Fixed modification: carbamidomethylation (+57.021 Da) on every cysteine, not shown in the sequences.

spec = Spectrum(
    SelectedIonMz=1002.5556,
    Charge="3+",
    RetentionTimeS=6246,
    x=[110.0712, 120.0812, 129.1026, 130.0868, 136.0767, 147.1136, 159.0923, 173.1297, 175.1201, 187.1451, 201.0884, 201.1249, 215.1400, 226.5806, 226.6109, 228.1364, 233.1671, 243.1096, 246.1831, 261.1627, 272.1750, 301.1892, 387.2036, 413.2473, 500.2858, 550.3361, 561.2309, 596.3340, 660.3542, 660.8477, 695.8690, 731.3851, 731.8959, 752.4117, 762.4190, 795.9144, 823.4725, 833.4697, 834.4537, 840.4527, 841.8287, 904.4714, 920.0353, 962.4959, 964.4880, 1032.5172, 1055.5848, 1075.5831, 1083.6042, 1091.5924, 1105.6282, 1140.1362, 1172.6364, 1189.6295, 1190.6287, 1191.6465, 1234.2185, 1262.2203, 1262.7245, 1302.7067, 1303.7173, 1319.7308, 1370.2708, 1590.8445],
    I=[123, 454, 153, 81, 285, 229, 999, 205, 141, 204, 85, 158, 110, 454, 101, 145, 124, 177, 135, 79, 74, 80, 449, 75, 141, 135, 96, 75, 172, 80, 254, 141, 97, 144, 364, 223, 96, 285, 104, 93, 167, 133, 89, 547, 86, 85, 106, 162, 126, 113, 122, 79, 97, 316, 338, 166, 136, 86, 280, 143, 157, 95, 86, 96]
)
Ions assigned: H immonium = 110.0712, Y immonium = 136.0767, y1 = 175.1201, b2 = 243.1096, y4 = 550.3361, b12(2+) = 660.3542, b13(2+) = 695.8690, b14(2+) = 731.3851, y6 = 762.4190, b15(2+) = 795.9144, y8 = 962.4959, y9 = 1075.5831, b10 = 1091.5924, b11-18 = 1172.6364, y10 = 1189.6295, y10 isotope = 1190.6287, y11 = 1302.7067, y11 isotope = 1303.7173
Best candidate: NQLSDLHGLLVEAAEILNIEAPDLYVR (90%)
Molecular formula: C134H217N35O43; Mass error: +19.3 ppm; Bonds covered: 13 of 26; Precursor neutral mass: 3004.645 Da

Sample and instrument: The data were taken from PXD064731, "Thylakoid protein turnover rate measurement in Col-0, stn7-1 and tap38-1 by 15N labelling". The sample material stems from Arabidopsis thaliana. Recorded for this sample: strain: Col-0; genotype: wild type; treatment: 15N metabolic labelling. Protein cleavage by trypsin. Peptides were fragmented with HCD and the spectra were recorded on Orbitrap Exploris 240.